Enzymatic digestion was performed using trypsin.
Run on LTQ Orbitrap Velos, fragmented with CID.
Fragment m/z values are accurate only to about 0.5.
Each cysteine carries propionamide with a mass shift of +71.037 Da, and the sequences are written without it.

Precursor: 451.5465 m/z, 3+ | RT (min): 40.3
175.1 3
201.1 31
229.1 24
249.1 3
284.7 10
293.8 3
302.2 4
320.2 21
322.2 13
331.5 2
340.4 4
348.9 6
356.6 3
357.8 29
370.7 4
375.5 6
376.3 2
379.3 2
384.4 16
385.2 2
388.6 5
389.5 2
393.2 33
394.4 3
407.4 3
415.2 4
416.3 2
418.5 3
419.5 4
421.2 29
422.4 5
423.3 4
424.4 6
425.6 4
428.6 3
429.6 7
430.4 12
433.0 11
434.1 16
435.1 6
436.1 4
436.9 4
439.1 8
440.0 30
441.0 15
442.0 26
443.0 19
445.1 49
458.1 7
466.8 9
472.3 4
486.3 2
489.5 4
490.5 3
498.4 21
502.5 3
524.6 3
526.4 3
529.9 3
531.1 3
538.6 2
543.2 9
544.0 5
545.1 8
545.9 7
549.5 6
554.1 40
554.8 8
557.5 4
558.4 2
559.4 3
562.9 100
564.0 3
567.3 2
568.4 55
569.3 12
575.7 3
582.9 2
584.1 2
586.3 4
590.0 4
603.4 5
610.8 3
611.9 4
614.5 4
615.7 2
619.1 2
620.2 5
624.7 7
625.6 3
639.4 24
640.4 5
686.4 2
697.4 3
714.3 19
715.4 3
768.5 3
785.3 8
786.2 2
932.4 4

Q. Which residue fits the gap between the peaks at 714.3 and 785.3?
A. The separation is 71.0, consistent with alanine (A) at residue mass 71.0.

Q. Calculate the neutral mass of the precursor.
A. 1351.618 Da. Working: subtract the proton mass 1.00728 from the m/z, then multiply by 3.

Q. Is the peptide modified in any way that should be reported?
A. Yes: oxidation on M8.

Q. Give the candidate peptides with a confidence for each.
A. DIENNQAM[Oxidation]VFR 99%

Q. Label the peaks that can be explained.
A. y1 +R (175.1), y2 +F (322.2), y3 +V (421.2), y4 +M[Oxidation] (568.4), y5 +A (639.4), y5++ (320.2), y8++ +NNQ (498.4), y9++ +E (562.9), b2 +DI (229.1), b4 +EN (472.3), b5 +N (586.3), b6 +Q (714.3), b6++ (357.8), b7 +A (785.3), b7++ (393.2), b8 +M[Oxidation] (932.4), b8++ (466.8), a2 (201.1), y4++ or b5-H2O++ (284.7), y6++ or b7-H2O++ (384.4), y3 M+1 (422.4), y4 M+1 (569.3), y5 M+1 (640.4), b6 M+1 (715.4), b7 M+1 (786.2)

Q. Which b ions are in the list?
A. b2, b4, b5, b6, b7 and b8.